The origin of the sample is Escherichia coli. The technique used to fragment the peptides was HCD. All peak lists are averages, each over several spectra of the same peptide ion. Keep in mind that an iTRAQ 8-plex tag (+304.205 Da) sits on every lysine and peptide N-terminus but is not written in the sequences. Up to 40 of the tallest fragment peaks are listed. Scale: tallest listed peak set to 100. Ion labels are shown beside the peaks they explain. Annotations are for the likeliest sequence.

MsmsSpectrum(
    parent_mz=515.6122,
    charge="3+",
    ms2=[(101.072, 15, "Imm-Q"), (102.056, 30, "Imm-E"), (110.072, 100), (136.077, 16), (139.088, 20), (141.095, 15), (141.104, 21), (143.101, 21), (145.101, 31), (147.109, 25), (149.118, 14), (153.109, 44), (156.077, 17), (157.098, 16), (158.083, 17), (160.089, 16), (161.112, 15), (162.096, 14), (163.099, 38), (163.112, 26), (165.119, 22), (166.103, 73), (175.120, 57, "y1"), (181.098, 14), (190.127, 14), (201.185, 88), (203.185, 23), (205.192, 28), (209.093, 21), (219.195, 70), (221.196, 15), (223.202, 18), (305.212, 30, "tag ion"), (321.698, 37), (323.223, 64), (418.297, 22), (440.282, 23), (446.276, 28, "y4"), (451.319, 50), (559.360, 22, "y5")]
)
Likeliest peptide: Q[-17.0265]PSQEELSIAR
ID confidence: fairly high, 90%
Mods: cyclisation to pyroglutamate on Q1; Formula: C59[13C]7H109N18[15N]O23; Theoretical neutral mass: 1543.8149 Da; Bond coverage: 3 of 10; Protein match: NAD(P)H dehydrogenase (quinone) (wrbA, P0A8G6); Protein's organism: Escherichia coli; Residues whose order the peaks leave open: Q1-E6, S8-A10